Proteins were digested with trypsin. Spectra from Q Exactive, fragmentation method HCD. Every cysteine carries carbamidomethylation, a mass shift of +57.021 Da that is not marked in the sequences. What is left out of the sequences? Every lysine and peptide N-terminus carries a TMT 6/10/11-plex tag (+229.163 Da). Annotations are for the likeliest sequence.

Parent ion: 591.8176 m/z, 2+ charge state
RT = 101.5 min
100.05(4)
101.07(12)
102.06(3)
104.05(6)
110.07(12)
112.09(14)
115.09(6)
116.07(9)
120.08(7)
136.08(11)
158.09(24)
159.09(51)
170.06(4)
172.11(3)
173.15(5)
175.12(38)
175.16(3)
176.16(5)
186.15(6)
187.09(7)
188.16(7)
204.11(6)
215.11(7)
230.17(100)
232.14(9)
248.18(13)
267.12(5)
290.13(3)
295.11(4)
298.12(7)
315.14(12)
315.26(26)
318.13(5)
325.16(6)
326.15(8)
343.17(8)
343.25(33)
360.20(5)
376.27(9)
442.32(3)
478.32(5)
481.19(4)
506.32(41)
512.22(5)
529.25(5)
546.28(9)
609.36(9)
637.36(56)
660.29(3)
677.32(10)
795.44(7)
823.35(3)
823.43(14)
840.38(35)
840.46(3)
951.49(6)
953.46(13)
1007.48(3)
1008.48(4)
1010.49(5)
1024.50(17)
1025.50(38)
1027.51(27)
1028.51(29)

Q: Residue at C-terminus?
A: It is arginine (R).

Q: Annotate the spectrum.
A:
ion	m/z
imm. Q	101.07
imm. M	104.05
imm. R-NH3	112.09
imm. Y	136.08
y1-NH3	158.09
imm. W	159.09
y1	175.12
y2-NH3	215.11
tag ion	230.17
y2	232.14
internal YM-CO	267.12
internal MW-CO	290.13
internal YM	295.11
internal WQ	315.14
a1	315.26
internal MW	318.13
y3-NH3	343.17
b1	343.25
y3	360.20
a2	478.32
internal YMW	481.19
b2	506.32
y4-NH3	529.25
y4	546.28
a3	609.36
b3	637.36
y5-NH3	660.29
y5	677.32
a4	795.44
y6-NH3	823.35
b4	823.43
y6	840.38
b5	951.49

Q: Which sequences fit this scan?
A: IYMWQGR, firm

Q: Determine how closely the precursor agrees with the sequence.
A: Calculation gives m/z 591.8182, hence an error of -1.0 ppm.

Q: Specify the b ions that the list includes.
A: b1, b2, b3, b4 and b5.

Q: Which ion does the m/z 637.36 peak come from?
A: Peak at m/z 637.36, assigned b3: the first 3 residues (IYM), charge 1+.